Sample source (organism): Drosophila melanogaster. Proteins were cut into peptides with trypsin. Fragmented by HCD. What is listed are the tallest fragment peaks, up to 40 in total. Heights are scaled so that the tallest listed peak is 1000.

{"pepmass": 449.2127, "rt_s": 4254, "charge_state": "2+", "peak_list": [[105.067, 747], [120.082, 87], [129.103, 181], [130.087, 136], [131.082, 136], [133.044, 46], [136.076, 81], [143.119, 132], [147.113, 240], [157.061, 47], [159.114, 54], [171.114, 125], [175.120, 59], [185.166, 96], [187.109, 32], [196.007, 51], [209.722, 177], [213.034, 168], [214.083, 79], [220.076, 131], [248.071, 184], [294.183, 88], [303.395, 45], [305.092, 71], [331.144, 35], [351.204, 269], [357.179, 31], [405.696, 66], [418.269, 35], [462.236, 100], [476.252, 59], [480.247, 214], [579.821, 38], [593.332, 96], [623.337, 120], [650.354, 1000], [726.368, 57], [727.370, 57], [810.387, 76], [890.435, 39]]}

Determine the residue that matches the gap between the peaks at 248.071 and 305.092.
Difference 57.021, in line with glycine (G) (residue mass 57.021).

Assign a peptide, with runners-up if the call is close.
SC[+57.0215]GIEGFK
Estimated confidence: 99%

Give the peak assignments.
650.354 -> y6+; 351.204 -> y3+; 147.113 -> y1+; 480.247 -> y4+; 248.071 -> b2+; 129.103 -> y1-H2O+; 130.087 -> y1-NH3+; 143.119 -> int(GI-CO); 220.076 -> a2+; 171.114 -> int(GI); 462.236 -> y4-H2O+; 593.332 -> y5+; 294.183 -> y2+; 120.082 -> imm. F; 810.387 -> y7+; 305.092 -> b3+; 405.696 -> y7++; 133.044 -> imm. C(cam); 331.144 -> int(C[+57.0215]GI); 357.179 -> int(GIEG)

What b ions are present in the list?
b2 and b3.

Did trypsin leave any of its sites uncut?
None.

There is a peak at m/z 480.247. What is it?
m/z: 480.247 | Ion: y4+ | Description: the last 4 residues (EGFK), charge 1+